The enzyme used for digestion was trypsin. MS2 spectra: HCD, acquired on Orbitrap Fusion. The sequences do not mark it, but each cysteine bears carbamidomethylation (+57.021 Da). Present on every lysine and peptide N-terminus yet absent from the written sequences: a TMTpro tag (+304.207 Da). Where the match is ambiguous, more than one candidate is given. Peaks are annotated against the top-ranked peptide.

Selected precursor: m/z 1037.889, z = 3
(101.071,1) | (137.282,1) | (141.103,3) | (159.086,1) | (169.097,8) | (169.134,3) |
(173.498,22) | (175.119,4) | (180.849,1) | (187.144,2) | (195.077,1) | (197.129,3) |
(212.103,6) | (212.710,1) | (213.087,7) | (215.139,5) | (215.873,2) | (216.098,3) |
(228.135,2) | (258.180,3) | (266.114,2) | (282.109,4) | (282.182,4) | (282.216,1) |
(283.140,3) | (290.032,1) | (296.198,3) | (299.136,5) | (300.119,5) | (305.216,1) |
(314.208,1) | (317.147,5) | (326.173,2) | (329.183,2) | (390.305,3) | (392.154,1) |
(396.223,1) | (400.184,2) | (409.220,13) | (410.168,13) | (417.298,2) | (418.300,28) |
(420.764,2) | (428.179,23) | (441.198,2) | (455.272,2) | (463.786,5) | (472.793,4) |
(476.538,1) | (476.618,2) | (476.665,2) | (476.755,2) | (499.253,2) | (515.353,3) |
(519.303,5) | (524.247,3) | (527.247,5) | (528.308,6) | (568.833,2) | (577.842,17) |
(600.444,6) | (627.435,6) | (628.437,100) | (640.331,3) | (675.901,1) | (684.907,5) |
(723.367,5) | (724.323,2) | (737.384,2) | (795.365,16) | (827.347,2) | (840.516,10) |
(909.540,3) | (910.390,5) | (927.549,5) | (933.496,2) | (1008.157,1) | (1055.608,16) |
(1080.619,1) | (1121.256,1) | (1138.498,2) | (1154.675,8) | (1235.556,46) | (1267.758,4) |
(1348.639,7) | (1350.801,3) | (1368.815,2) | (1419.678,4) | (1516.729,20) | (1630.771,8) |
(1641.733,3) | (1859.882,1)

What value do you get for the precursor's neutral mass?
The value is 3110.645 Da, the product of (m/z − 1.00728) and 3.

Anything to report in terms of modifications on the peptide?
No reportable modification.

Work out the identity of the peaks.
- 175.119: y1
- 409.220: y3
- 524.247: y4
- 724.323: y6
- 795.365: y7
- 910.390: y8
- 1138.498: y10
- 1235.556: y11
- 1348.639: y12
- 1419.678: y13
- 1516.729: y14
- 1630.771: y15
- 418.300: b1
- 515.353: b2
- 628.437: b3
- 840.516: b5
- 927.549: b6
- 1055.608: b7
- 1154.675: b8
- 1267.758: b9
- 1368.815: b10
- 909.540: b6-H2O
- 1350.801: b10-H2O
- 390.305: a1
- 600.444: a3
- 141.103: int(PA-CO)
- 169.097: int(PA)
- 169.134: int(PV-CO)
- 187.144: int(LT-CO)
- 197.129: int(PV)
- 212.103: int(NP)
- 213.087: int(PD)
- 215.139: int(LT)
- 216.098: int(SQ)
- 228.135: int(QV)
- 282.109: int(PDS-H2O)
- 282.182: int(PAL)
- 283.140: int(NPA)
- 296.198: int(VLT-H2O)
- 300.119: int(PDS)
- 314.208: int(VLT)
- 326.173: int(IPD)
- 329.183: int(TIN)
- 396.223: int(INPA)
- 428.179: int(PDSQ)
- 441.198: int(PVED)
- 527.247: int(PDSQV)
- 640.331: int(PDSQVL)
- 101.071: imm Q
- 305.216: intact tag

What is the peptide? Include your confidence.
LPIPDSQVLTINPALPVEDAAEDYAR (prob. 99%)

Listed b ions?
b1, b2, b3, b5, b6, b7, b8, b9 and b10.